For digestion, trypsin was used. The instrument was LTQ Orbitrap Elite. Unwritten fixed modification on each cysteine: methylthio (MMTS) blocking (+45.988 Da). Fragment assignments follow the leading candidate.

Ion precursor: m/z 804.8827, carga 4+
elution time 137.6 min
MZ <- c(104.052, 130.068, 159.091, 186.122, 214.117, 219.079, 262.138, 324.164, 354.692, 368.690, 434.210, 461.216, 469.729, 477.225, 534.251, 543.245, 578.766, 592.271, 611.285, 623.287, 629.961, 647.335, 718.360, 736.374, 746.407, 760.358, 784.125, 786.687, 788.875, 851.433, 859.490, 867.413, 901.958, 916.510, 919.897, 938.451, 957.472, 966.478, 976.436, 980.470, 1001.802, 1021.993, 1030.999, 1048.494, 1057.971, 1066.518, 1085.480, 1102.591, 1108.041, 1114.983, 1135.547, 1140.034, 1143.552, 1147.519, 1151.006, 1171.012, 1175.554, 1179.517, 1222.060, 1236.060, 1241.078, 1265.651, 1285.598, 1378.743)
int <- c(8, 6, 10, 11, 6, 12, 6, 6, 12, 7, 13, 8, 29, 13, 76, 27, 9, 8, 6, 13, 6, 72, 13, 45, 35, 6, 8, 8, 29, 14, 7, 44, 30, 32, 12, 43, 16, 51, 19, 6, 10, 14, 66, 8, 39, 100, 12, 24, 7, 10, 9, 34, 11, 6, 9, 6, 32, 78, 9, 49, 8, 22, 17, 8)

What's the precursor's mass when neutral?
The calculation (m/z − 1.00728) × 4 returns 3215.502 Da.

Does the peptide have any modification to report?
Yes, the peptide has oxidation on M10.

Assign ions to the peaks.
104.052: immonium M, 159.091: immonium W, 186.122: a2, 214.117: b2, 219.079: int AM(ox), 262.138: y2, 368.690: b7²⁺, 434.210: b8²⁺, 461.216: b9-NH3²⁺, 469.729: b9²⁺, 477.225: y4, 534.251: y5, 543.245: b10²⁺, 578.766: b11²⁺, 623.287: b6, 647.335: y6, 718.360: b7-H2O, 736.374: b7, 746.407: y7, 760.358: y20³⁺, 786.687: b21³⁺, 851.433: y15²⁺, 859.490: y8, 867.413: b8, 901.958: y16²⁺, 916.510: y9, 919.897: b17²⁺, 938.451: b9, 957.472: y17-H2O²⁺, 966.478: y17²⁺, 976.436: b18²⁺, 1001.802: y27³⁺, 1021.993: y18-H2O²⁺, 1030.999: y18²⁺, 1057.971: b19²⁺, 1066.518: y19²⁺, 1085.480: b10, 1102.591: y10, 1108.041: y20-CH4SO²⁺, 1140.034: y20²⁺, 1143.552: y21-CH4SO²⁺, 1151.006: b20²⁺, 1171.012: b21-NH3²⁺, 1175.554: y21²⁺, 1179.517: b21²⁺, 1236.060: b22²⁺, 1241.078: y22²⁺, 1265.651: y11, 1285.598: b23²⁺, 1378.743: y12

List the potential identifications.
1) NVAHNSLMAM(ox)AEETGEHLYWGLVLGSQDK (99%)

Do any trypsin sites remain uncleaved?
Missed sites: 0.

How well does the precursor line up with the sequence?
0.0 ppm, based on a calculated m/z of 804.8827.

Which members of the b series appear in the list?
b2, b6, b7, b8, b9, b10, b11, b17, b18, b19, b20, b21, b22 and b23.

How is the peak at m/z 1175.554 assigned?
Peak at m/z 1175.554, assigned y21²⁺: the last 21 residues (AMAEETGEHLYWGLVLGSQDK), charge 2+.